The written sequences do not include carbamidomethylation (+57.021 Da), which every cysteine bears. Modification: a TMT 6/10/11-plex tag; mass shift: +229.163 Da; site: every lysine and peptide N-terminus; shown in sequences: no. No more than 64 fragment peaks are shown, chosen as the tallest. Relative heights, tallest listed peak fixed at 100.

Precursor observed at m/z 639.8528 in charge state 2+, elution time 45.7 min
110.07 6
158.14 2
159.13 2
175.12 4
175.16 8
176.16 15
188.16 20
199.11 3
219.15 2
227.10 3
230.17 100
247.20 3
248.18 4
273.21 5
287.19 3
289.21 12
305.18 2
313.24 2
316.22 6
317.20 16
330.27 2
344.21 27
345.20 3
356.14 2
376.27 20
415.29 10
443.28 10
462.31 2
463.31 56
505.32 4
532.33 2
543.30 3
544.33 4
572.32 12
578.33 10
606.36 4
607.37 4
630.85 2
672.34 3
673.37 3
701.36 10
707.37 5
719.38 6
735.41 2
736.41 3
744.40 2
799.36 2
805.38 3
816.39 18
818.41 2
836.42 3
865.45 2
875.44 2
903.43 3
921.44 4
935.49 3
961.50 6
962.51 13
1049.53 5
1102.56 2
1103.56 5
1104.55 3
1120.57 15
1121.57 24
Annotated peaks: 230.17: tag ion | 316.22: a(1) | 344.21: b(1) | 376.27: y(1) | 415.29: a(2) | 443.28: b(2) | 463.31: y(2) | 544.33: a(3) | 572.32: b(3) | 578.33: y(3) | 630.85: parent-H2O++ | 673.37: a(4) | 701.36: b(4) | 707.37: y(4) | 799.36: b(5)-NH3 | 816.39: b(5) | 818.41: y(5)-H2O | 836.42: y(5) | 903.43: b(6) | 935.49: y(6)
Proposed peptides:
#1 NVEEN(deam)SK, 0.99
Modifications: deamidation on N5
Matched intensity: 56%
Species: Homo sapiens
Measured neutral mass: 1277.691 Da
Stretches of unproven order: none

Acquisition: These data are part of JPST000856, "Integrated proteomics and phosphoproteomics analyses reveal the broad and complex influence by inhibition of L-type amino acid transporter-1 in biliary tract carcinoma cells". The sample was prepared from Homo sapiens. Sample details: strain: KKU-213; material: biliary tract cancer cells; extract: whole proteome. The peptides result from digestion with trypsin. What were the spectra measured on? Q Exactive.